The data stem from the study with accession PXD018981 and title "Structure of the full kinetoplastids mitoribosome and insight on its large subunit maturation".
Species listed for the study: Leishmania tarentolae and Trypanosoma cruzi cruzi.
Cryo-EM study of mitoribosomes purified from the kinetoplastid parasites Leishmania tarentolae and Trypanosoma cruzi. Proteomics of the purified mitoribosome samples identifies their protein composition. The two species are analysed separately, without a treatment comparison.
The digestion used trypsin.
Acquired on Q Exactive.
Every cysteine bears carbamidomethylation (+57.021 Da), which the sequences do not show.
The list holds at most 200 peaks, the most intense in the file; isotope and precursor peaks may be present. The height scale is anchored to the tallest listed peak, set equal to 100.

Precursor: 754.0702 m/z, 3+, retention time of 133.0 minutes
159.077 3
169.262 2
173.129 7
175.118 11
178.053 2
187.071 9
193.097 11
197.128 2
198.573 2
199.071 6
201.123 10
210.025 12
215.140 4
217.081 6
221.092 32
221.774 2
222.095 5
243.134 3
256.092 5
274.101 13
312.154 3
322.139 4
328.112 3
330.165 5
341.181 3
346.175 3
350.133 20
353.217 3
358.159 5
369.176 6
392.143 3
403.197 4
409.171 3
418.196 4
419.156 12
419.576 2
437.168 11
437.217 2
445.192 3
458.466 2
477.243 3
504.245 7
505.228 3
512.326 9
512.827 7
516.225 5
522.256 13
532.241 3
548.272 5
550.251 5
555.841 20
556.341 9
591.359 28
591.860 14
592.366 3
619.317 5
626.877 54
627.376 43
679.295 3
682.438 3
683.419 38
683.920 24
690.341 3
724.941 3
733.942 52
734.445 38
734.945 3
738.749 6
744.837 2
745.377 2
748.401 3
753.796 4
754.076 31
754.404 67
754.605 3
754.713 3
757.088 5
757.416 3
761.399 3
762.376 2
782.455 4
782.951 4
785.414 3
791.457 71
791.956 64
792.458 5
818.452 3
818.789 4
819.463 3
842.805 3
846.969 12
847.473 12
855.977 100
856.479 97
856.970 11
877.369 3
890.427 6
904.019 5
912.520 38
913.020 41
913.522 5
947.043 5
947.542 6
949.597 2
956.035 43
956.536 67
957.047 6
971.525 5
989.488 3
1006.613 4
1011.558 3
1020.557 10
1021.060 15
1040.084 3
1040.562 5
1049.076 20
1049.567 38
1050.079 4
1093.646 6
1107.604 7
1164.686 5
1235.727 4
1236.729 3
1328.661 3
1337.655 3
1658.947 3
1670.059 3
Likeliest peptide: YGESLEDTIAASGPAVLRIAAR (confidence 99%)
Mods: none
Theoretical neutral mass: 2259.1859 Da
Mass error: +1.3 ppm
Share of listed intensity explained: 77%
Backbone bonds with an ion: 13 of 21
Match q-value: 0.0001
Order not shown by the fragments: G13-A21
Peak assignments: 159.077 (int. AS), 173.129 (int. SL-CO), 175.118 (y1), 187.071 (int. GE), 193.097 (a2), 197.128 (int. TI-H2O), 199.071 (int. ES-H2O), 201.123 (int. SL), 215.140 (int. TI), 217.081 (int. ES), 221.092 (b2), 222.095 (b2 iso1), 243.134 (int. LE), 256.092 (int. GES-H2O), 274.101 (int. GES), 312.154 (int. ESL-H2O), 322.139 (a3), 330.165 (int. ESL), 350.133 (b3), 358.159 (int. LED), 409.171 (a4), 419.156 (b4-H2O), 437.168 (b4), 445.192 (int. SLED), 512.326 (y10 2+), 512.827 (y10 2+ iso1), 522.256 (a5), 532.241 (b5-H2O), 550.251 (b5), 555.841 (y11 2+), 556.341 (y11 2+ iso1), 591.359 (y12 2+), 591.860 (y12 2+ iso1), 592.366 (y12 2+ iso2), 626.877 (y13 2+), 627.376 (y13 2+ iso1), 679.295 (b6), 682.438 (y6-NH3), 683.419 (y14 2+), 683.920 (y14 2+ iso1), 724.941 (y15-H2O 2+), 733.942 (y15 2+), 734.445 (y15 2+ iso1), 734.945 (y15 2+ iso2), 782.455 (y16-H2O 2+), 782.951 (y16-NH3 2+), 791.457 (y16 2+), 791.956 (y16 2+ iso1), 792.458 (y16 2+ iso2), 846.969 (y17-H2O 2+), 847.473 (y17-H2O 2+ iso1), 855.977 (y17 2+), 856.479 (y17 2+ iso1), 912.520 (y18 2+), 913.020 (y18 2+ iso1), 913.522 (y18 2+ iso2), 949.597 (y9-NH3), 956.035 (y19 2+), 956.536 (y19 2+ iso1), 1006.613 (y10-NH3), 1011.558 (y20-H2O 2+), 1020.557 (y20 2+), 1021.060 (y20 2+ iso1), 1040.562 (y21-NH3 2+), 1049.076 (y21 2+), 1093.646 (y11-NH3), 1164.686 (y12-NH3), 1235.727 (y13-NH3), 1236.729 (y13-NH3 iso1)